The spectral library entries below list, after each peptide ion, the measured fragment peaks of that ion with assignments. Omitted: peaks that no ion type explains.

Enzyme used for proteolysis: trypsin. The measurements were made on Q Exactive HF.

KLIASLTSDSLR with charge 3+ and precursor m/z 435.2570
158.093 21 y1-NH3
169.134 5 b3-H2O 2+
175.119 71 y1
288.203 12 y2
290.097 6 int SDS
337.260 7 b3-H2O
375.235 100 y3
490.260 49 y4
495.328 26 b5-H2O
513.339 31 b5
577.293 91 y5
678.341 38 y6
Est. probability: 0.99

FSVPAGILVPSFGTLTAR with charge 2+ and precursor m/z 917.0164
120.081 4 imm(F)
141.102 4 int PA-CO
169.097 8 int PA
175.120 3 y1
207.114 2 a2
217.097 3 b2-H2O
226.119 19 int PAG
235.107 3 b2
284.198 3 int GIL
316.165 3 b3-H2O
339.203 23 int PAGI
452.286 19 int PAGIL
551.354 5 int PAGILV
618.359 2 y6
852.460 1 y8
931.497 4 y9-H2O
932.489 6 y9-NH3
949.510 100 y9
1048.578 22 y10
1161.667 15 y11
1331.772 5 y13
1499.863 8 y15
Est. probability: 0.99

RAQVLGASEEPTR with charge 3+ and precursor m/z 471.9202
101.072 9 imm(Q)
102.055 26 imm(E)
175.119 68 y1
276.164 11 y2
356.201 46 b3
373.220 62 y3
427.278 100 a4
455.272 68 b4
502.262 21 y4
625.377 21 b6
718.339 13 y6
846.394 20 y8
Est. probability: 0.99

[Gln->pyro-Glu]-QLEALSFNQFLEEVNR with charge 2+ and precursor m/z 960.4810
102.055 14 imm(E)
120.081 13 imm(F)
173.129 8 int LS-CO
175.119 21 y1
197.128 26 a2
201.087 30 int EA
201.122 8 int LS
225.123 38 b2
272.134 8 y2-NH3
289.161 16 y2
326.172 14 a3
354.166 100 b3
388.231 13 y3
407.190 8 b4-H2O
425.203 64 b4
517.273 28 y4
607.304 10 b6-H2O
646.314 31 y5
755.370 7 b7-NH3
759.403 28 y6
906.470 31 y7
1017.504 6 y8-NH3
1034.532 11 y8
1148.566 26 y9
1295.631 14 y10
1382.677 50 y11
Est. probability: 0.99